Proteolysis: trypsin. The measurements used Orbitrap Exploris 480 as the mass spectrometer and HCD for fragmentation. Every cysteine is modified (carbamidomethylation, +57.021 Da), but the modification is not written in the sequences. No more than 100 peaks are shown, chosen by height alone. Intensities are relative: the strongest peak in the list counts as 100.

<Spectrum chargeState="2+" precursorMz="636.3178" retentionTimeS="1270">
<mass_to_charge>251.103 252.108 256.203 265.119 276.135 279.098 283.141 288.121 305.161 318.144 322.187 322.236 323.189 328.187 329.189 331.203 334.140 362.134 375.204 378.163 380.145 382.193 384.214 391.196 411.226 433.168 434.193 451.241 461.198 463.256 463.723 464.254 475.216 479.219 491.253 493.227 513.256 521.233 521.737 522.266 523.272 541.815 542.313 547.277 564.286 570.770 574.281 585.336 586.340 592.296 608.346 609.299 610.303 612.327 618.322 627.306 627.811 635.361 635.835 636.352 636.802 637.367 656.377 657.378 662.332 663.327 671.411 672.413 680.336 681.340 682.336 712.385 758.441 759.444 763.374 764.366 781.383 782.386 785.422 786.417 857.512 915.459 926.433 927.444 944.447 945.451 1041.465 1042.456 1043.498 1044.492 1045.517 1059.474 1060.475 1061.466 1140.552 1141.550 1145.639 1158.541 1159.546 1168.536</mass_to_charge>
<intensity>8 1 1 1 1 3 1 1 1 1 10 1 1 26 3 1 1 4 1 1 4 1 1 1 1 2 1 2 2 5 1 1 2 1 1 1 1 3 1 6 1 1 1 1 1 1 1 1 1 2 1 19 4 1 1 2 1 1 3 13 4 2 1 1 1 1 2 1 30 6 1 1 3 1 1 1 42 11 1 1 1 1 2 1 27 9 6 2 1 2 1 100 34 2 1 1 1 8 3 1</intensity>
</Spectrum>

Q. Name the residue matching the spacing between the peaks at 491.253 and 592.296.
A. Subtraction gives 101.043, which matches the residue mass of threonine (T) (101.048).

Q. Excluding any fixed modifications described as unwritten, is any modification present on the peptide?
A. No modification to report.

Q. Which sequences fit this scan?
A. LVDYTASAEFR
How sure: 99%
Alternative assignments: -

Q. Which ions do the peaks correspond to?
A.
y9 1059.474
y7 781.383
y9 13C 1060.475
y6 680.336
y8 944.447
b3 328.187
y5 609.299
y7 13C 782.386
y2 322.187
y8 13C 945.451
internal DY-CO 251.103
y10 1158.541
y9-H2O 1041.465
y6 13C 681.340
y4 522.266
a4 463.256
internal DYT-H2O 362.134
internal DYT 380.145
y5 13C 610.303
y10 13C 1159.546
y9-H2O++ 521.233
internal DY 279.098
b3 13C 329.189
precursor-H2O++ 627.306
b5 592.296
y8-H2O 926.433
y7-H2O++ 382.193
y8-H2O++ 463.723
y9-H2O++ 13C 521.737
internal YT 265.119
y7-H2O 763.374
y2-NH3 305.161
b4 491.253
y4 13C 523.272
y10-H2O++ 570.770
y2 13C 323.189
internal VDY 378.163
y6-H2O 662.332
y7++ 391.196
y8-H2O 13C 927.444
internal SAE 288.121
precursor-H2O++ 13C 627.811
internal DY-CO 13C 252.108
b5-H2O 574.281

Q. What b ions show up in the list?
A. b3, b4 and b5.